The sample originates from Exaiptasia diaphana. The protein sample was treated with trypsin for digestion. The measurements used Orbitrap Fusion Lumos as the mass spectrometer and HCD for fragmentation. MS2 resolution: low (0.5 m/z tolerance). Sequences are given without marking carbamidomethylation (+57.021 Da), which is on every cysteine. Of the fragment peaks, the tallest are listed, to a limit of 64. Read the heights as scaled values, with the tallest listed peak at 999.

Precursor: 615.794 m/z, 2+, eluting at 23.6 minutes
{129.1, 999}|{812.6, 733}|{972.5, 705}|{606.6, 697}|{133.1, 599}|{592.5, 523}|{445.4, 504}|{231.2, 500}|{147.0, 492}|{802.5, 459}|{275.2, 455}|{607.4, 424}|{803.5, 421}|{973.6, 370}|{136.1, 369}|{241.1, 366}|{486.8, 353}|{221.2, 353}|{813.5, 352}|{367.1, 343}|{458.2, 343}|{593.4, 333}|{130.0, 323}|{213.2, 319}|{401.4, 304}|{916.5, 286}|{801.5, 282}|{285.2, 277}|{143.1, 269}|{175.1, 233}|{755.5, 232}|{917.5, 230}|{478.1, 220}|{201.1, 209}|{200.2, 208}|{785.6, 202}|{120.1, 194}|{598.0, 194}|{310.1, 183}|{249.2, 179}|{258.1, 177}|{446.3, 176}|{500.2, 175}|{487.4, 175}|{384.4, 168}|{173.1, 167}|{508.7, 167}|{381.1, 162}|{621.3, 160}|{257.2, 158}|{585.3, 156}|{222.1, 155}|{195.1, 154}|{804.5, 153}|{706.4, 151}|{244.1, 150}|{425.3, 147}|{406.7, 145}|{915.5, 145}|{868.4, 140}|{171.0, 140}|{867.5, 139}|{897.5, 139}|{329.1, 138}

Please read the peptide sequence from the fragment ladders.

The precursor's neutral mass is 1229.573 Da, given m/z 615.794 and charge 2+.

y series, C-terminal residue first, counted from water plus a proton (19.018):
y1 147.0: +128.0 = K/Q
y2 275.2: +128.2 = K/Q
y4 445.4: +170.2 = possibly A + V, or G + L/I (order not shown)
y5 592.5: +147.1 = F
y6 755.5: +163.0 = Y
y7 812.6: +57.1 = G
y8 972.5: +159.9 = C(+57.02)
Step from the final y ion to the whole peptide (MH+): 258.1 = perhaps E + E

That gives [258.1]CGYF[170.2](K/Q)(K/Q); these steps do not settle the rest.

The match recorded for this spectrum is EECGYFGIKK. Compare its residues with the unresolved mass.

EE weighs 258.085, for the gap of 258.1.
GI weighs 170.106, for the gap of 170.2.
Peptide mass: 1229.575 Da (calculated).

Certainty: secure
Ions assigned: imm F = 120.1; y(1)-H2O = 129.1; imm Y = 136.1; y(1) = 147.0; a(2) = 231.2; b(2)-H2O = 241.1; y(2)-H2O = 257.2; y(2) = 275.2; y(4) = 445.4; y(4) iso1 = 446.3; b(4)-H2O = 458.2; y(8)++ = 486.8; y(5) = 592.5; p-H2O++ = 606.6; b(5)-H2O = 621.3; y(6) = 755.5; y(7) = 812.6; y(7) iso1 = 813.5; y(8) = 972.5; y(8) iso1 = 973.6